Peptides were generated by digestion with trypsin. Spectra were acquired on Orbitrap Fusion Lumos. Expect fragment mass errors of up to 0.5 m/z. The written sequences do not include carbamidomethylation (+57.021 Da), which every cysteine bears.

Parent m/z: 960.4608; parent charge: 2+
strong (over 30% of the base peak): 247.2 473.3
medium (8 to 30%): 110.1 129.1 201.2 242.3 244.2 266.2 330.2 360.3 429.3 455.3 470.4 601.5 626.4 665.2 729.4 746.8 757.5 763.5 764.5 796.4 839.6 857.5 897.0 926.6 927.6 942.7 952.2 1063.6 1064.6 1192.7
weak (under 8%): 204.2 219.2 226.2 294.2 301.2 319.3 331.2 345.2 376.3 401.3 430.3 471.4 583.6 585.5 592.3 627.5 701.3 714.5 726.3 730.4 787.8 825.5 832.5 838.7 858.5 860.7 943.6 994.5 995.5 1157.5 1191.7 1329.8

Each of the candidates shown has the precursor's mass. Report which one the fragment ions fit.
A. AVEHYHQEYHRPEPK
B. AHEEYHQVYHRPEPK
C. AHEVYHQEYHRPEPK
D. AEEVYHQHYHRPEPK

AEEVYHQHYHRPEPK, choice D. Matched fragment ions of the b and y series: 10 for A, 9 for B, 10 for C and 21 for D.

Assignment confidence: 0.99
Labelled peaks: 129.1 = y1-H2O+, 330.2 = b3+, 746.8 = y11++, 244.2 = y2+, 665.2 = y10++, 429.3 = b4+, 201.2 = b2+, 1063.6 = y8+, 926.6 = y7+, 763.5 = y6+, 470.4 = y4+, 857.5 = b7+, 110.1 = H immonium, 626.4 = y5+, 729.4 = b6+, 927.6 = y7+ iso1, 858.5 = b7+ iso1, 860.7 = y13++, 730.4 = b6+ iso1, 430.3 = b4+ iso1, 401.3 = a4+, 701.3 = a6+, 226.2 = y2-H2O+, 994.5 = b8+, 1157.5 = b9+, 1191.7 = y9+, 592.3 = b5+